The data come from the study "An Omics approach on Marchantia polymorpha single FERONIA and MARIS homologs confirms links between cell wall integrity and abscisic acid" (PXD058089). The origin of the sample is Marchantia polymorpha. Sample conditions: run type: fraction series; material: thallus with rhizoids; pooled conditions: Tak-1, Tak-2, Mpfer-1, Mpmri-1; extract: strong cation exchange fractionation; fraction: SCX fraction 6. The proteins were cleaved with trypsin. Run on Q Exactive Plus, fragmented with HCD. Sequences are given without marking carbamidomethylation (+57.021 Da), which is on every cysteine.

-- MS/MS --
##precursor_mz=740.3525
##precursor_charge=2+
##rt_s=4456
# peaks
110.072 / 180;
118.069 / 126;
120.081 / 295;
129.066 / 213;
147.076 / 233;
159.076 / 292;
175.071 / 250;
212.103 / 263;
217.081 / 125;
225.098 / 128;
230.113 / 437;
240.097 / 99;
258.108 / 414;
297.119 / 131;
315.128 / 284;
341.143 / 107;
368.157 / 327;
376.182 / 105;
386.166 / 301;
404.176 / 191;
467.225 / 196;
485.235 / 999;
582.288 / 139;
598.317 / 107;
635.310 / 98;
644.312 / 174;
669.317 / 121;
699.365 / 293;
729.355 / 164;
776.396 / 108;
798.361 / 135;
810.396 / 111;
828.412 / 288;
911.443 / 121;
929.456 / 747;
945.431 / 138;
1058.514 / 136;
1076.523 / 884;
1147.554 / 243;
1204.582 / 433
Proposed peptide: SSTGAFTETIHSEL - 0.99
Mods: none | Precursor mass error: +1.0 ppm | Share of listed intensity explained: 83% | Source protein: N-acyl-aliphatic-L-amino acid amidohydrolase (AXG93_2175s1230, A0A176W631) | Location: 458-471 | Species: Marchantia polymorpha
Fragment matches: imm(H) 110.072 | imm(F) 120.081 | int(GA) 129.066 | a2 147.076 | int(TG) 159.076 | b2 175.071 | int(TGA-18) 212.103 | int(SE) 217.081 | int(HS) 225.098 | int(TGA) 230.113 | b3-18 258.108 | b4-18 315.128 | a5 376.182 | b5-18 386.166 | b5 404.176 | y4-18 467.225 | y4 485.235 | y5 598.317 | y12-18^2 644.312 | y6 699.365 | y7-18 810.396 | y7 828.412 | y8-18 911.443 | y8 929.456 | y9-18 1058.514 | y9 1076.523 | y10 1147.554 | y11 1204.582